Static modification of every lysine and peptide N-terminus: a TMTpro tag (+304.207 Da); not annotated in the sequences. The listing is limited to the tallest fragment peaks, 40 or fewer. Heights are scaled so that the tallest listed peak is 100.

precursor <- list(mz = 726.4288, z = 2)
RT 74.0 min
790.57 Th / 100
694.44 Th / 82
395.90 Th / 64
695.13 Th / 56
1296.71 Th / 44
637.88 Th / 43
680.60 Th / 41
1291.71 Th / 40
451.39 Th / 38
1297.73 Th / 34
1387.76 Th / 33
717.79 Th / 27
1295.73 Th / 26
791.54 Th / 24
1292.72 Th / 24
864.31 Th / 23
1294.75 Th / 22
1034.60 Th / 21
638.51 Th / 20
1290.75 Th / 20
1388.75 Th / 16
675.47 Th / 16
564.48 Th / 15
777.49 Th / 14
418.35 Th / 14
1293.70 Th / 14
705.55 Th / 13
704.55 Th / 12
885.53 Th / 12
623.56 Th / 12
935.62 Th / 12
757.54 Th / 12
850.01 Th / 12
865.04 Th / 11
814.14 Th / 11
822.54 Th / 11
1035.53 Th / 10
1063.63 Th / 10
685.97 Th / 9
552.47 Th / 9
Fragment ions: 777.49 = y6 | 1034.60 = y8 | 418.35 = b1 | 675.47 = b3 | 822.54 = b4 | 935.62 = b5 | 1063.63 = b6 | 717.79 = prec-H2O++ | 1035.53 = y8 13C
Peptide: LQEFLQTLR 0.90
Modifications: only the fixed ones
Bond coverage: 5 of 8
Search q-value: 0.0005
From protein: Fanconi anemia group I protein (FANCI, Q9NVI1)
Stretches of unproven order: Q2-E3, T7-R9

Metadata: Sample from Homo sapiens. Recorded for this sample: strain: HEK293T; material: cultured cells; extract: AHA-labelled newly synthesized proteins, streptavidin enrichment. Digestion enzyme: trypsin. MS instrument: Orbitrap Fusion Lumos | fragmentation: CID. Low-resolution MS/MS; allow 0.5 m/z on fragment masses.